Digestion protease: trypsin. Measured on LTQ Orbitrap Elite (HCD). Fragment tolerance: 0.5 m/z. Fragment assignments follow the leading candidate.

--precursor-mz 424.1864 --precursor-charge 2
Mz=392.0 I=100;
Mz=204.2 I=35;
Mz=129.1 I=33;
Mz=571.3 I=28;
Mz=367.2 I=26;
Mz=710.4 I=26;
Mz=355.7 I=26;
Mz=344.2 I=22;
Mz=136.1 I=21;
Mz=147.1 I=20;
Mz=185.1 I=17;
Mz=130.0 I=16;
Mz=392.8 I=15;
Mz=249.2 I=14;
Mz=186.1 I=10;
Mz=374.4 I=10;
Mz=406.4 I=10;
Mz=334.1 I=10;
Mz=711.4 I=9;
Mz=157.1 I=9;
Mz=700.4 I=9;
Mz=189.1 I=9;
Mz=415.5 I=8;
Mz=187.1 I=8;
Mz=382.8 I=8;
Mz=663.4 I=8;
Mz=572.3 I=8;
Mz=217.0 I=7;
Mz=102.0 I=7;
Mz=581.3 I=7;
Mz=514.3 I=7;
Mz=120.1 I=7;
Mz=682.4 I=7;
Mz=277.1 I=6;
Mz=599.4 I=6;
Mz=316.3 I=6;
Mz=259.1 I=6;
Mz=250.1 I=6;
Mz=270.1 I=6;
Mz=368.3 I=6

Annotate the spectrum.
| m/z | ion |
|---|---|
| 129.1 | y1-H2O+ |
| 136.1 | imm Y |
| 147.1 | y1+ |
| 204.2 | y2+ |
| 249.2 | a2+ |
| 259.1 | b2-H2O+ |
| 277.1 | b2+ |
| 334.1 | b3+ |
| 367.2 | y3+ |
| 368.3 | y3+ M+1 |
| 415.5 | p-H2O++ |
| 514.3 | y4+ |
| 571.3 | y5+ |
| 572.3 | y5+ M+1 |
| 682.4 | y6-H2O+ |
| 700.4 | y6+ |

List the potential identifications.
  M[+15.9949]EGFYGK	99%

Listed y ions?
y1, y2, y3, y4, y5 and y6.